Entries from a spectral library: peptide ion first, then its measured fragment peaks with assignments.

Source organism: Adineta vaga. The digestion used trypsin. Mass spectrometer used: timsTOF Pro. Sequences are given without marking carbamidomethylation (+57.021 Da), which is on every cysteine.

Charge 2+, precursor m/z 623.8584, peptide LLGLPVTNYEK
Mz:199.179 rel:14 annotation:a_2
Mz:227.174 rel:51 annotation:b_2
Mz:267.191 rel:26
Mz:276.157 rel:15 annotation:y_2
Mz:284.197 rel:318 annotation:b_3
Mz:369.288 rel:92 annotation:a_4
Mz:397.280 rel:34 annotation:b_4
Mz:407.156 rel:18 annotation:int(NYE)
Mz:407.186 rel:18
Mz:412.220 rel:38 annotation:int(PVTN)
Mz:425.720 rel:105 annotation:y_7^2+
Mz:429.250 rel:14
Mz:439.220 rel:53 annotation:y_3
Mz:463.194 rel:19
Mz:482.261 rel:18 annotation:y_8^2+
Mz:509.202 rel:22
Mz:530.263 rel:14
Mz:538.199 rel:14
Mz:547.289 rel:68
Mz:553.263 rel:98 annotation:y_4
Mz:557.277 rel:20
Mz:558.261 rel:25
Mz:575.288 rel:66
Mz:636.302 rel:20 annotation:y_5-H2O
Mz:654.308 rel:224 annotation:y_5
Mz:686.307 rel:18
Mz:704.325 rel:155 annotation:int(PVTNYE)
Mz:728.359 rel:19
Mz:745.382 rel:24
Mz:753.380 rel:74 annotation:y_6
Mz:764.350 rel:16
Mz:832.426 rel:58 annotation:y_7-H2O
Mz:833.407 rel:95 annotation:y_7-NH3
Mz:850.431 rel:1000 annotation:y_7
Mz:874.423 rel:23
Mz:963.524 rel:29 annotation:y_8
Mz:1020.536 rel:314 annotation:y_9
Mz:1021.494 rel:17
Mz:1023.524 rel:15
Mz:1133.621 rel:35 annotation:y_10
Match probability: 0.99